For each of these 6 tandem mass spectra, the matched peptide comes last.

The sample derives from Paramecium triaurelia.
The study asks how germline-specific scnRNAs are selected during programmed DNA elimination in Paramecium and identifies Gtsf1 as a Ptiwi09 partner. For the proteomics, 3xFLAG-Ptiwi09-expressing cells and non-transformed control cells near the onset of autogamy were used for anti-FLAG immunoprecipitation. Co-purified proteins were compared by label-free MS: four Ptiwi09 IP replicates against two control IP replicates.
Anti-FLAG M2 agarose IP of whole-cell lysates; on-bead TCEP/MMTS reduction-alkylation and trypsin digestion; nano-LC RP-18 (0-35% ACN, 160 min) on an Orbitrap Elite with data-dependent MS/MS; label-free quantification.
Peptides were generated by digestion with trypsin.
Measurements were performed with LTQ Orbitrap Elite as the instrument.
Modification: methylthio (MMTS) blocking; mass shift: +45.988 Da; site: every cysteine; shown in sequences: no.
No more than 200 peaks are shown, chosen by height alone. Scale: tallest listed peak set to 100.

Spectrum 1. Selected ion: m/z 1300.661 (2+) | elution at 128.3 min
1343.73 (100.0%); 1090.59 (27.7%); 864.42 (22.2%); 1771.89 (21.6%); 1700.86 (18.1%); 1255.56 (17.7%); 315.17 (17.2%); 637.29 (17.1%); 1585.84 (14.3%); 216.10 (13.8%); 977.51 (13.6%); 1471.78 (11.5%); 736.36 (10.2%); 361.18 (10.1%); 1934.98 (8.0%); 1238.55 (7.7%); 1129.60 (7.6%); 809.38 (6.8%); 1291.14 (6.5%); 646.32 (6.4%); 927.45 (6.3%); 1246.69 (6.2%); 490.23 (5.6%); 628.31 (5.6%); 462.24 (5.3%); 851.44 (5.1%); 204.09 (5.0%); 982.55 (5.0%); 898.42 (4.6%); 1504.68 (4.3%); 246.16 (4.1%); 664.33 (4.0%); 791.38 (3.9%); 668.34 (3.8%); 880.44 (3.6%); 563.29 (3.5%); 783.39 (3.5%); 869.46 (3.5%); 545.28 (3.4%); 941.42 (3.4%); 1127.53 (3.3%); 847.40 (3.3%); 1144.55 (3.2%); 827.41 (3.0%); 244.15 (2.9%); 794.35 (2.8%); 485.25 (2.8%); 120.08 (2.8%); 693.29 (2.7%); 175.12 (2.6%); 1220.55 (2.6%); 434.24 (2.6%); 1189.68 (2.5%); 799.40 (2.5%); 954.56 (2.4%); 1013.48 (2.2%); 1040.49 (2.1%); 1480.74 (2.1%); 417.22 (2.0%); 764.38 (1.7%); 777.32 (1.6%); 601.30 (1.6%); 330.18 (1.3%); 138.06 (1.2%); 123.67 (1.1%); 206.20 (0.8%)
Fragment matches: 1343.73 (y12), 1090.59 (y9), 864.42 (y7), 1771.89 (y16), 1700.86 (y15), 1255.56 (b11), 315.17 (b3), 637.29 (y5), 1585.84 (y14), 216.10 (b2), 977.51 (y8), 1471.78 (y13), 736.36 (y6), 361.18 (y3), 1934.98 (y17), 1238.55 (b11-NH3), 809.38 (b7-H2O), 1291.14 (precursor-NH3(2+)), 646.32 (b6-H2O), 1246.69 (y11), 490.23 (y4), 462.24 (b4), 898.42 (b8), 664.33 (b6), 880.44 (b8-H2O), 563.29 (b5), 545.28 (b5-H2O), 847.40 (y7-NH3), 827.41 (b7), 120.08 (immonium F), 175.12 (y1), 434.24 (a4), 1189.68 (y10), 799.40 (a7)
Top candidate: SQVFTTYADNQPGVLIQVFEGER via the M+2 peak [highly likely, 90%]
Neutral mass: 2599.307 Da (M+2 peak)

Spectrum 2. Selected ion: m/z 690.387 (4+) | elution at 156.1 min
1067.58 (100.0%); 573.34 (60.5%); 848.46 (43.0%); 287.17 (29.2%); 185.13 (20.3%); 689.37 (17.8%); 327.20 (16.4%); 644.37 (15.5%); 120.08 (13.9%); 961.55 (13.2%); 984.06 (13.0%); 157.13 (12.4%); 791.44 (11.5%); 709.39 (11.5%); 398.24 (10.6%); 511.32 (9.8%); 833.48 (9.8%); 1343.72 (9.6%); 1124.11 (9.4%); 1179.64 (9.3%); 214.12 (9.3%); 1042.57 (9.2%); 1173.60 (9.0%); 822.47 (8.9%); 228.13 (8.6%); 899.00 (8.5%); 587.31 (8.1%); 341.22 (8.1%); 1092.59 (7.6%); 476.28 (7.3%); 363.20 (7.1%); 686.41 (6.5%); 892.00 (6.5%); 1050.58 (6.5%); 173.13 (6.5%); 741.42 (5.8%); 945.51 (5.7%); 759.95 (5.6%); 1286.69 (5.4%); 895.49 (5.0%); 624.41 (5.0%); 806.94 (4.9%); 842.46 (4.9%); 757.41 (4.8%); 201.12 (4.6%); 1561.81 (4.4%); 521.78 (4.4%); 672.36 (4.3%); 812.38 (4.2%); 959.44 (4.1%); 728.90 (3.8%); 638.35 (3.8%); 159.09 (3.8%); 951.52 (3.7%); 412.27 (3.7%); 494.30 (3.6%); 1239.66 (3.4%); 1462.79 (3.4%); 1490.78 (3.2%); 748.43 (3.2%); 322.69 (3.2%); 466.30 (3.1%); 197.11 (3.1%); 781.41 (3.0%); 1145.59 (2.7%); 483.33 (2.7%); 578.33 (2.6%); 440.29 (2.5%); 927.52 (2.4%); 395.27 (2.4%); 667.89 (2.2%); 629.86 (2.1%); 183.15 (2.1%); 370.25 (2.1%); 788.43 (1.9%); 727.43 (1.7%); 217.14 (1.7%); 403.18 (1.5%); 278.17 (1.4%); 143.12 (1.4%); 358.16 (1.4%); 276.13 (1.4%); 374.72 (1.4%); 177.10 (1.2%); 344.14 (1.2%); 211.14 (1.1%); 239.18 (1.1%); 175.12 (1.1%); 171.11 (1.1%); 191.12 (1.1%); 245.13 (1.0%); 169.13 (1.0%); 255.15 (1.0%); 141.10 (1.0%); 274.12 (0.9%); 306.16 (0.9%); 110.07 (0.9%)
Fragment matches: 1067.58 (y18(2+)), 573.34 (y5), 848.46 (y8), 287.17 (y5(2+)), 185.13 (b2), 327.20 (int VNL), 644.37 (y6), 120.08 (immonium F), 961.55 (y9), 984.06 (b17(2+)), 157.13 (a2), 791.44 (y7), 398.24 (b4), 511.32 (b5), 833.48 (b14(2+)), 1124.11 (y19(2+)), 214.12 (int VN), 228.13 (int NL), 899.00 (b15(2+)), 341.22 (int NLI), 1092.59 (y10), 476.28 (y4), 363.20 (y3), 686.41 (b12(2+)), 945.51 (y16(2+)), 759.95 (b13(2+)), 624.41 (b6), 494.30 (b5-NH3), 1239.66 (y11), 322.69 (y6(2+)), 483.33 (a5), 440.29 (int VNLI), 183.15 (int IP-CO), 370.25 (a4), 278.17 (y5-H2O(2+)), 143.12 (int AV-CO), 276.13 (int GFA), 211.14 (int IP), 175.12 (y1), 171.11 (int AV), 245.13 (int PF), 110.07 (immonium H)
Top candidate: LAVNLIPFPRLHFFMIGFAPLTSR via the M+1 peak [highly likely, 90%]
Neutral mass: 2757.519 Da (M+1 peak)

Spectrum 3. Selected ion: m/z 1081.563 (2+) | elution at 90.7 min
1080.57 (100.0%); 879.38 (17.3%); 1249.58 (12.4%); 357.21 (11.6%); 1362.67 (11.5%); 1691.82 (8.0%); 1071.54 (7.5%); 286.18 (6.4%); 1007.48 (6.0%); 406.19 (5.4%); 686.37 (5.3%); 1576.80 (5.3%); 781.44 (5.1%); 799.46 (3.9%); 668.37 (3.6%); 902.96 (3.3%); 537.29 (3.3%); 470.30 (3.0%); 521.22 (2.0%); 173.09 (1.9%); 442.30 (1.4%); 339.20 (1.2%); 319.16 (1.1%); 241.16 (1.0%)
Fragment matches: 879.38 (y8), 1249.58 (y11), 357.21 (b4), 1362.67 (y12), 1691.82 (y15), 286.18 (b3), 1007.48 (y9), 406.19 (y4), 686.37 (b7), 1576.80 (y14), 781.44 (b8-H2O), 799.46 (b8), 668.37 (b7-H2O), 902.96 (y16(2+)), 470.30 (b5), 521.22 (y5), 173.09 (b2), 339.20 (b4-H2O), 319.16 (y3)
Top candidate: TAIAIDTIINQKPNFDSGDK via the M+1 peak [almost certain, 99%]
Neutral mass: 2161.111 Da (M+1 peak)

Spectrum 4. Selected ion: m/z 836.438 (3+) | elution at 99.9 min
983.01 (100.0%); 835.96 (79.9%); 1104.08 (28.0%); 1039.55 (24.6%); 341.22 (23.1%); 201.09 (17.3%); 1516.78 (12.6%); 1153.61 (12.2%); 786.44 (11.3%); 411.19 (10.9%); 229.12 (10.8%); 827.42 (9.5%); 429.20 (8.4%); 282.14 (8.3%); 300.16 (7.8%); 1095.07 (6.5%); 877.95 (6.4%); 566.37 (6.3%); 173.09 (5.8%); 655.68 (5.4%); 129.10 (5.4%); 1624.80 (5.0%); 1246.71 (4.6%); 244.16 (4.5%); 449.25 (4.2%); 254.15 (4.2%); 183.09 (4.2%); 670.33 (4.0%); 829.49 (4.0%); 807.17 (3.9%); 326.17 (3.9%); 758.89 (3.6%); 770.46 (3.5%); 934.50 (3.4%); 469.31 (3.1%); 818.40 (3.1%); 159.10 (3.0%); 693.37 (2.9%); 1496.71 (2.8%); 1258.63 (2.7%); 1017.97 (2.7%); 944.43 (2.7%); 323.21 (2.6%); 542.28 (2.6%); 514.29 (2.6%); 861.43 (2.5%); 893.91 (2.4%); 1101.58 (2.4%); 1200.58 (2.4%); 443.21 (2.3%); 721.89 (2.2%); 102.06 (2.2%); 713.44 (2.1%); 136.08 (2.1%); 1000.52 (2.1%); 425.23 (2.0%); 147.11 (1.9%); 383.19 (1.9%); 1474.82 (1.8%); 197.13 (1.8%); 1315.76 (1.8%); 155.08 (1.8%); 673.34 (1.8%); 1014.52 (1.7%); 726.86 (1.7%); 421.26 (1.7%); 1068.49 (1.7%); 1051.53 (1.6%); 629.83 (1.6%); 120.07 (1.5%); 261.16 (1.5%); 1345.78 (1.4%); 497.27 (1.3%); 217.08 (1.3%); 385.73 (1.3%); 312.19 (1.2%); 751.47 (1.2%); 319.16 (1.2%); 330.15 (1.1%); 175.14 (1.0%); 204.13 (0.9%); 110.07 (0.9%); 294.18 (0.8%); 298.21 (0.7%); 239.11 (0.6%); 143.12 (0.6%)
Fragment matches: 983.01 (y17(2+)), 1104.08 (y19(2+)), 1039.55 (y18(2+)), 341.22 (y3), 1516.78 (y13), 1153.61 (y20(2+)), 411.19 (b4-H2O), 229.12 (int VE), 827.42 (y14(2+)), 429.20 (b4), 282.14 (b3-H2O), 300.16 (b3), 1095.07 (y19-H2O(2+)), 877.95 (y15(2+)), 173.09 (a2), 129.10 (y1-H2O), 449.25 (int PLTH), 758.89 (y13(2+)), 770.46 (y7), 934.50 (y16(2+)), 469.31 (y4), 818.40 (y14-H2O(2+)), 323.21 (y3-H2O), 542.28 (b5), 514.29 (a5), 136.08 (immonium Y), 147.11 (y1), 1014.52 (y9), 385.73 (y7(2+)), 312.19 (int PLT), 110.07 (immonium H), 294.18 (int PLT-H2O), 239.11 (int TH)
Top candidate: EAVELPLTHPEIYEDMGIKPPK via the M+1 peak [almost certain, 99%]
Neutral mass: 2506.292 Da (M+1 peak)

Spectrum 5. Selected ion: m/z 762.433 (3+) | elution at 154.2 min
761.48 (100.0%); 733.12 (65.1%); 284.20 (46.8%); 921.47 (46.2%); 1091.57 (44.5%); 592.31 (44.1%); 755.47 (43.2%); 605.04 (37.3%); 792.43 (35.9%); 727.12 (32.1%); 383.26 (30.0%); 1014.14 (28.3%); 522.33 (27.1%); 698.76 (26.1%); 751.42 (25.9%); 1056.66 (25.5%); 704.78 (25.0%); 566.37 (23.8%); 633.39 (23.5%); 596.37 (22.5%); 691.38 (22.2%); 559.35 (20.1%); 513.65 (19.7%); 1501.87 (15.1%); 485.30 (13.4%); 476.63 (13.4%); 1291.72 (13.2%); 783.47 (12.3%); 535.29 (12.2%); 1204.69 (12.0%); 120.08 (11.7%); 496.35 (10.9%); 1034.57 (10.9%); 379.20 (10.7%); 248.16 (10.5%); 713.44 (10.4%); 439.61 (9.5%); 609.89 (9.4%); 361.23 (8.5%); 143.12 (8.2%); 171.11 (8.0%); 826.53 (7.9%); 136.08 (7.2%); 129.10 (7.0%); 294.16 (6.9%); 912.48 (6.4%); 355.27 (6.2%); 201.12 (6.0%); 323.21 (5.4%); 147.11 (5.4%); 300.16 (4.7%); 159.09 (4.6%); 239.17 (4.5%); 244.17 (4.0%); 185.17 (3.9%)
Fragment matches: 284.20 (b3), 921.47 (y9), 1091.57 (y11), 592.31 (y6), 792.43 (y8), 383.26 (b4), 751.42 (y15(2+)), 691.38 (y7), 535.29 (y5), 496.35 (b5), 379.20 (y3), 248.16 (y2), 143.12 (a2), 171.11 (b2), 129.10 (y1-H2O), 355.27 (a4), 147.11 (y1), 300.16 (int IDA)
Top candidate: GLIVIDATPLSLGIETVGGVMTK via the M+1 peak [almost certain, 99%]
Neutral mass: 2284.277 Da (M+1 peak)

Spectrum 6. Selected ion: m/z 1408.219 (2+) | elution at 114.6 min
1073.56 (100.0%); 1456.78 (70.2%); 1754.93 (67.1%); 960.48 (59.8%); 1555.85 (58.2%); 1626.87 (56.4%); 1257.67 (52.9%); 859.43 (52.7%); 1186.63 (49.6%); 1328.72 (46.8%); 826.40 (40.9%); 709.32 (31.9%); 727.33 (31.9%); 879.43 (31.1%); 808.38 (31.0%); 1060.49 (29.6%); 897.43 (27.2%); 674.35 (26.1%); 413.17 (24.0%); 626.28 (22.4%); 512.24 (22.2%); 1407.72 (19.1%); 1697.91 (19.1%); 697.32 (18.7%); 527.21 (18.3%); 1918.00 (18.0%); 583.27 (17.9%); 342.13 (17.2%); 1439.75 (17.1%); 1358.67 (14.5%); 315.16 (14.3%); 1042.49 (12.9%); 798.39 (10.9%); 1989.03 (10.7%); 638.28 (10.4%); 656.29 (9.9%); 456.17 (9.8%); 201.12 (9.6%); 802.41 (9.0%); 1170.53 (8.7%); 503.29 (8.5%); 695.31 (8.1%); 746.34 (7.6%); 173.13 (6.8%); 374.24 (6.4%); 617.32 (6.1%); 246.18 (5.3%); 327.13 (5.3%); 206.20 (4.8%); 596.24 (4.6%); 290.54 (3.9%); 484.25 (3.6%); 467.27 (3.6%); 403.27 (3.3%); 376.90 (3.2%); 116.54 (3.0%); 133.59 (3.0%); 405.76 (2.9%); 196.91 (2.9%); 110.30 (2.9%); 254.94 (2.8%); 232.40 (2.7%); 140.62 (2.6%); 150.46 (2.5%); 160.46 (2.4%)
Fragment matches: 1073.56 (y10), 1456.78 (y14), 1754.93 (y18), 960.48 (y9), 1555.85 (y15), 1626.87 (y16), 1257.67 (y12), 859.43 (y8), 1186.63 (y11), 1328.72 (y13), 826.40 (b8), 709.32 (b7-H2O), 727.33 (b7), 879.43 (b9-H2O), 808.38 (b8-H2O), 1060.49 (b10), 897.43 (b9), 674.35 (y6), 413.17 (int PDEA), 512.24 (int PDEAV), 1407.72 (precursor(2+)), 1697.91 (y17), 1918.00 (y19), 583.27 (int PDEAVA), 342.13 (int PDE), 1439.75 (y14-NH3), 1358.67 (b14), 315.16 (b3), 1042.49 (b10-H2O), 1989.03 (y20), 638.28 (b6-H2O), 656.29 (b6), 456.17 (int NPDE), 201.12 (b2), 802.41 (y7), 1170.53 (b12-H2O), 503.29 (y4), 173.13 (a2), 374.24 (y3), 617.32 (y5), 246.18 (y2), 327.13 (int NPD)
Top candidate: SINPDEAVAYGAAVQAAILTGQGNEQVK via the M+1 peak [almost certain, 99%]
Neutral mass: 2814.423 Da (M+1 peak)